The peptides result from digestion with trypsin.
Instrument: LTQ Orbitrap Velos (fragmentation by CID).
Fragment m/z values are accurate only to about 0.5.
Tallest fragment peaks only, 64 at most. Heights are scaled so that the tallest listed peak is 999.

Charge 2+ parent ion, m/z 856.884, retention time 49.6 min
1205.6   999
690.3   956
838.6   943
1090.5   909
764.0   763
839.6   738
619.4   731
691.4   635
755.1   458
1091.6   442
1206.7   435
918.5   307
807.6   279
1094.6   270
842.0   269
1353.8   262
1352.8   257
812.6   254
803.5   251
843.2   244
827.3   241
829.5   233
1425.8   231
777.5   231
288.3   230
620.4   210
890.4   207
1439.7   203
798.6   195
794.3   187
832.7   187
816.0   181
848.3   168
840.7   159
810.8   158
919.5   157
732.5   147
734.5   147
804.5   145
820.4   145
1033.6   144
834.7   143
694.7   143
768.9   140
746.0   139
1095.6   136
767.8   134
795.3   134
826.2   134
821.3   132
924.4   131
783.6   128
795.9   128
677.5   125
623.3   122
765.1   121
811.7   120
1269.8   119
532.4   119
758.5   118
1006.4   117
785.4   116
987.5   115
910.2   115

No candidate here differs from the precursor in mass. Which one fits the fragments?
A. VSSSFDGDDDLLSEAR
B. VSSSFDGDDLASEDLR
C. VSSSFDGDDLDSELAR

B.

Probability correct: 99%
What each peak is: y11+ = 1205.6; y6+ = 690.3; y10+ = 1090.5; y14++ = 764.0; y5+ = 619.4; y14-H2O++ = 755.1; y10+ M+1 = 1091.6; y11+ M+1 = 1206.7; y8+ = 918.5; y15++ = 807.6; b11+ = 1094.6; y12+ M+1 = 1353.8; y12+ = 1352.8; y7+ = 803.5; b14+ = 1425.8; b8-H2O+ = 777.5; y2+ = 288.3; y5+ M+1 = 620.4; y13+ = 1439.7; y8+ M+1 = 919.5; y7+ M+1 = 804.5; y9+ = 1033.6; b11+ M+1 = 1095.6; b6+ = 623.3; y4+ = 532.4